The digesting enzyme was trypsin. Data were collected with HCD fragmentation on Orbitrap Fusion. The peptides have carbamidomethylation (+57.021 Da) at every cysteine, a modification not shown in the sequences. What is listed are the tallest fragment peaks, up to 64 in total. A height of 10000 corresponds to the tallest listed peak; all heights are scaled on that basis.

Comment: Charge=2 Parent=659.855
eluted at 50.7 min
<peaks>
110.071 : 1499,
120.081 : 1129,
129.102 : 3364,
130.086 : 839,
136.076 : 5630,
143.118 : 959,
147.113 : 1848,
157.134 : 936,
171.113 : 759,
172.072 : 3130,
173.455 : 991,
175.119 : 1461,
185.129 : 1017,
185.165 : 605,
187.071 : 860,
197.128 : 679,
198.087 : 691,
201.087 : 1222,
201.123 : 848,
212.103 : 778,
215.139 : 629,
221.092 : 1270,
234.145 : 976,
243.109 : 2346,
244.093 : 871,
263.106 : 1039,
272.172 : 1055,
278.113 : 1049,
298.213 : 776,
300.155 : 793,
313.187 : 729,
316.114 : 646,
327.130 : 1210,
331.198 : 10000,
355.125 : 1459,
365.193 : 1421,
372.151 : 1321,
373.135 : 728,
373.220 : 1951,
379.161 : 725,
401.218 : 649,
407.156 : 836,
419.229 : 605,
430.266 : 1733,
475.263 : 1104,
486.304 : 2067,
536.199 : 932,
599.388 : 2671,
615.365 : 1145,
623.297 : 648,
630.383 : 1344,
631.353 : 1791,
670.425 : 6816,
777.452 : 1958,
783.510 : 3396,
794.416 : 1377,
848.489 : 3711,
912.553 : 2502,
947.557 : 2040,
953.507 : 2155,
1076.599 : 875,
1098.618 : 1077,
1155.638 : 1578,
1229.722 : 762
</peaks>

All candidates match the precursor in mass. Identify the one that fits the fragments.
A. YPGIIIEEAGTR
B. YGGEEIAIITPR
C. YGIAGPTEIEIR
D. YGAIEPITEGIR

Answer: B
b and y ions matched: 2 for A, 14 for B, 4 for C and 4 for D.

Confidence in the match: 99%
Annotation:
  136.08 Y immonium
  175.12 y1
  221.09 b2
  244.09 GGE internal
  272.17 y2
  278.11 b3
  298.21 IAI internal
  316.11 GEE internal
  373.14 GGEE internal
  373.22 y3
  379.16 a4
  407.16 b4
  486.30 y4
  536.20 b5
  599.39 y5
  670.43 y6
  783.51 y7
  912.55 y8
  1098.62 y10
  1155.64 y11
Another precursor seems to contribute: GNAEVAFSIVPSK (2+), giving y1 147.11, b2 172.07, y2 234.15, b3 243.11, y3 331.20, b4 372.15, y4 430.27, y6 630.38, y7 777.45, y8 848.49, y9 947.56, y10 1076.60